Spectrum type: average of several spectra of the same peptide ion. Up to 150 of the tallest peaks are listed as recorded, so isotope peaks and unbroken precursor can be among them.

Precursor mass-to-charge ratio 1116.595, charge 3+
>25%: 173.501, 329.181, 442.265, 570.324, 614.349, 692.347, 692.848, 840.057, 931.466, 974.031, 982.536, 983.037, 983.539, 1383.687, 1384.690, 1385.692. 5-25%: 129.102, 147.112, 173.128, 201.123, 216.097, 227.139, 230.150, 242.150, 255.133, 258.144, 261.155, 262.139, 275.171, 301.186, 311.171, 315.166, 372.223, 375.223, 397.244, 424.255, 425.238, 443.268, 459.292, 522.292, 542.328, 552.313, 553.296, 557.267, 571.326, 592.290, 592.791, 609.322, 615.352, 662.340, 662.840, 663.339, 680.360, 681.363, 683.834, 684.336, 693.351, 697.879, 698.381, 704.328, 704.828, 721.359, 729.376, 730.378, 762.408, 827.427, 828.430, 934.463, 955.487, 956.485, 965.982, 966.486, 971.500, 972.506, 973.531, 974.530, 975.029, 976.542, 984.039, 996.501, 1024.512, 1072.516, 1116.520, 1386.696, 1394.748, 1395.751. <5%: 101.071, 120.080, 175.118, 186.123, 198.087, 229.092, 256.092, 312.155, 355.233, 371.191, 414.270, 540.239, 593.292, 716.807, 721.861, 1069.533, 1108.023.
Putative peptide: DPEIQKVKSREREQIKSLNNQFASFIDK 0.90
Modified residues: none; Chemical formula: C146H239N43O47; Monoisotopic mass: 3346.7634 Da; Matched intensity: 31%; Bonds covered: 11 of 27; Protein: Keratin, type II cytoskeletal 1 (KRT1, P04264); Stretches of unproven order: D1-K16, S17-L18
Fragment annotation:
147.112,y1
262.139,y2
375.223,y3
522.292,y4
609.322,y5
680.360,y6
827.427,y7
955.487,y8
1069.533,y9
592.290,y10 2+
1383.687,y12
692.347,y12 2+
129.102,y1-H2O
683.834,y12-NH3 2+
315.166,int(SLN)
371.191,int(EIQ)
101.071,Q immonium
120.080,F immonium
592.791,y10 2+ M+1
593.292,y10 2+ M+2
681.363,y6 M+1
684.336,y12-NH3 2+ M+1
692.848,y12 2+ M+1
693.351,y12 2+ M+2
828.430,y7 M+1
956.485,y8 M+1
1384.690,y12 M+1
1385.692,y12 M+2
1386.696,y12 M+3

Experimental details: The analysed material came from Homo sapiens. Precursor fragmentation: HCD.